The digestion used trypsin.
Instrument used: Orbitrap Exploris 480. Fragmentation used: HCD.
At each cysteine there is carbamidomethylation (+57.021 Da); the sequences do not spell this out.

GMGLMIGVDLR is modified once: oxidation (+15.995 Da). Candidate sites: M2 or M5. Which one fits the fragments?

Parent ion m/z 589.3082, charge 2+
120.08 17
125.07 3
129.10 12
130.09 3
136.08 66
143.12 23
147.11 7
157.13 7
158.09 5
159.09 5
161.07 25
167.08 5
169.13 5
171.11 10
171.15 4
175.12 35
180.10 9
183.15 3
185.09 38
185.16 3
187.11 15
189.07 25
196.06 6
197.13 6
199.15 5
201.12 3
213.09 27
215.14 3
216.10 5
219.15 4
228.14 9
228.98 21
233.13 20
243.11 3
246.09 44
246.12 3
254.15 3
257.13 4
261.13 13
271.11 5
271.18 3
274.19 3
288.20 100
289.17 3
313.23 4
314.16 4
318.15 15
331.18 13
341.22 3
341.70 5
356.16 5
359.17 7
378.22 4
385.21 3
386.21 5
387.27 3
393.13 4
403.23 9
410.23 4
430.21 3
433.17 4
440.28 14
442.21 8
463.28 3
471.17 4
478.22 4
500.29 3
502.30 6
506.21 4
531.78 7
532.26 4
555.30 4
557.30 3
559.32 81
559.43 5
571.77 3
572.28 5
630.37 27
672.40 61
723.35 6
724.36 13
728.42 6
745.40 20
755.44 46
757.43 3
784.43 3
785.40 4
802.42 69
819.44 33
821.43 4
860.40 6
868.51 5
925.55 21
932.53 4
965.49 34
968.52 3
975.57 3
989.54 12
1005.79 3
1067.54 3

b(2) at 189.07, b(3) at 246.09 and y(7) at 819.44 will fit M5 but will not fit M2. Position of the modification: M5. Written out: GMGLM[Oxidation]IGVDLR.

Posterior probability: 0.99
Annotation:
143.12	int(GL-CO)
158.09	y(1)-NH3
161.07	a(2)
171.11	int(GL)
175.12	y(1)
189.07	b(2)
233.13	int(LM[Oxidation]-CO)
246.09	b(3)
261.13	int(LM[Oxidation])
271.18	y(2)-NH3
288.20	y(2)
318.15	int(GLM[Oxidation])
331.18	a(4)
359.17	b(4)
385.21	int(IGVD)
386.21	y(3)-NH3
403.23	y(3)
442.21	b(5)-CH4SO
478.22	a(5)
502.30	y(4)
506.21	b(5)
555.30	b(6)-CH4SO
559.32	y(5)
672.40	y(6)
755.44	y(7)-CH4SO
802.42	y(7)-NH3
819.44	y(7)
925.55	y(9)-CH4SO
932.53	y(8)
989.54	y(9)